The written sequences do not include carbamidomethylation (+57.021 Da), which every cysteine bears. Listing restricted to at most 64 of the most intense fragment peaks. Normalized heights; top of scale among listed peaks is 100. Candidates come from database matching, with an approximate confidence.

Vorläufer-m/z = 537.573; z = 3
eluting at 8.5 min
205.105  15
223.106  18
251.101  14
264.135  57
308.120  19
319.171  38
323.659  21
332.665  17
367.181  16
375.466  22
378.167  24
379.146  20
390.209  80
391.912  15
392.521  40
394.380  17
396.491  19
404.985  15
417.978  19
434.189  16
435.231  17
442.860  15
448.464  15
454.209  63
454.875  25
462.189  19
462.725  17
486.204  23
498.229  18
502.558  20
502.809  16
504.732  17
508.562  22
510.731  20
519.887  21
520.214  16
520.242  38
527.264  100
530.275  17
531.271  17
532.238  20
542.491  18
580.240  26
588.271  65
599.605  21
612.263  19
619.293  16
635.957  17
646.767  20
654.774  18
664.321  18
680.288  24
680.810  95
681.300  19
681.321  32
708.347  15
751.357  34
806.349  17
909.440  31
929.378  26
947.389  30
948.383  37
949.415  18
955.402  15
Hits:
1. SYGQHESASHHASGR	0.99
Mods: none
Chemical formula: C65H95N25O24
Calculated monoisotopic mass: 1609.6982 Da
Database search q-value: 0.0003
Organism: Homo sapiens
Order taken from the database: H5-E6, S7-A8, S13-R15
Peak assignments:
319.171 y3
390.209 y4
527.264 y5
264.135 y5++
664.321 y6
332.665 y6++
751.357 y7
909.440 y9
588.271 y11++
680.810 y13++
454.209 y13+++
508.562 y14+++
251.101 b2
308.120 b3
947.389 b9
646.767 b12++
323.659 y6-H2O++
367.181 y7-H2O++
510.731 y10-H2O++
929.378 b9-H2O
223.106 a2
486.204 YGQH internal

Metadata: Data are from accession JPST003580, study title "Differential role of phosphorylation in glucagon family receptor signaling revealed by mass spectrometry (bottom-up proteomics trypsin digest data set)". Taxonomy: Homo sapiens. Experimental condition: strain: FreeStyle 293-F; material: cells; treatment: vehicle (DMSO); time: 10 min. Cleaved with trypsin.